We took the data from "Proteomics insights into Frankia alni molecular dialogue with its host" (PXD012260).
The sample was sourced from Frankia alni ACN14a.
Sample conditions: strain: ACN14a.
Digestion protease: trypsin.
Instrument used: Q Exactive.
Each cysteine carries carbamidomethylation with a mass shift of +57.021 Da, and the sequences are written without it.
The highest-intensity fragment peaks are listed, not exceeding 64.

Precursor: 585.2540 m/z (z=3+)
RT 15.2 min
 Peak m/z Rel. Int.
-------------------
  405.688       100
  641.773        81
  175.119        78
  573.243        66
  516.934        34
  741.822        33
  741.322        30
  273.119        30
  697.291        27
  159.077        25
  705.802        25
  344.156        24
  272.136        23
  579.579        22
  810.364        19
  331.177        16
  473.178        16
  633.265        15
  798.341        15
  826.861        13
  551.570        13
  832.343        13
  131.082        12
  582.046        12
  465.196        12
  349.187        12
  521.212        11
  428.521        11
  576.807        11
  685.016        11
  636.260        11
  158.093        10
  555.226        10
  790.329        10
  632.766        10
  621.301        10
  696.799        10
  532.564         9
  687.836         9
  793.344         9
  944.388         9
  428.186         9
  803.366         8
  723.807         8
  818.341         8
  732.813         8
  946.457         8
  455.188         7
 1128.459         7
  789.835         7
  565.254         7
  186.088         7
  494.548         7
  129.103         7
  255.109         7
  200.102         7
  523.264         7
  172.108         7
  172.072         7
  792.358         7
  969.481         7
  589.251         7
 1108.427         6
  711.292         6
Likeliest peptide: TGNAQHGYDGFCRDR, probability 99%
Formula: C71H104N26O25S
Precursor mass error: +0.9 ppm
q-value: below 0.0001
Protein: Glutamate--tRNA ligase (gltX, Q0RF57)
Protein's organism: Frankia alni
Residues the ladder does not order: G7-D9, G10-R13
Ion assignments: 131.082 (a2), 158.093 (y1-NH3), 159.077 (b2), 172.072 (int GN), 172.108 (int AQ-CO), 175.119 (y1), 186.088 (int NA), 200.102 (int AQ), 255.109 (b3-H2O), 272.136 (y2-H2O), 273.119 (b3), 344.156 (b4), 405.688 (y6++), 455.188 (b5-NH3), 473.178 (int HGYD), 494.548 (y12+++), 532.564 (y13+++), 551.570 (y14+++), 573.243 (y9++), 579.579 (p-NH3+++), 589.251 (y4-NH3), 632.766 (y10-H2O++), 633.265 (y10-NH3++), 641.773 (y10++), 696.799 (y11-H2O++), 697.291 (y11-NH3++), 705.802 (y11++), 723.807 (b13-H2O++), 732.813 (b13++), 741.322 (y12++), 741.822 (y12++ isotope), 789.835 (y13-NH3++), 790.329 (b14++), 792.358 (y6-H2O), 793.344 (y6-NH3), 798.341 (y13++), 810.364 (y6), 818.341 (y14-NH3++), 826.861 (y14++), 944.388 (b9), 1128.459 (y9-NH3)